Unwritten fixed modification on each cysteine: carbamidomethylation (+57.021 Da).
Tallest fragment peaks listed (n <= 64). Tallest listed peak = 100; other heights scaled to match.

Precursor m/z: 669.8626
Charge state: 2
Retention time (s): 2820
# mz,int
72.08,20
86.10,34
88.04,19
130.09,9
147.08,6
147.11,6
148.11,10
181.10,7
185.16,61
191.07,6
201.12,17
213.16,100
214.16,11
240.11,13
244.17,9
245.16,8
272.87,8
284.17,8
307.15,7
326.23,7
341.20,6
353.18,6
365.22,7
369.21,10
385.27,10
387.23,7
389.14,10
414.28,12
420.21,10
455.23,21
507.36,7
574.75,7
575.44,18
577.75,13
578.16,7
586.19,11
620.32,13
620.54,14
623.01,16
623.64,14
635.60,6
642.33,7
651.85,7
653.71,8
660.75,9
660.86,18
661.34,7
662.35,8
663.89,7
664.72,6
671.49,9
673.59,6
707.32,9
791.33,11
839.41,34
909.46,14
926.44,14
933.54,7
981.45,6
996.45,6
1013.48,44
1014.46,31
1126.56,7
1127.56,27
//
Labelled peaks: 72.08 imm V, 86.10 imm L/I, 130.09 y1-NH3, 147.11 y1, 185.16 a2, 201.12 internal-IS, 213.16 b2, 284.17 y2, 420.21 y7^2, 455.23 y4, 620.32 y11^2, 660.86 precursor-H2O^2, 661.34 precursor-NH3^2, 839.41 y7, 926.44 y8, 996.45 y9-NH3, 1013.48 y9, 1126.56 y10
Top candidate: VLISSPTWGNHK [99%]
Modified residues: none; Chemical formula: C61H95N17O17; Error: +1.1 ppm; Bonds covered: 8 of 11; Protein: Aspartate aminotransferase (L484_014455, W9QJN2); Precursor neutral mass: 1337.711 Da; Order not fixed by the main ion series: P6-W8, G9-N10

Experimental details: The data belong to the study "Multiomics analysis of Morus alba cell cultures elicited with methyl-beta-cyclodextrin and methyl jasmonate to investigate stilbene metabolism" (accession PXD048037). Species sampled: Morus alba. Sample details: material: suspension culture cells; extract: total protein, phenol extraction, tryptic digest. Digest: trypsin. Peptides were fragmented with CID and the spectra were recorded on 6550 iFunnel Q-TOF LC/MS.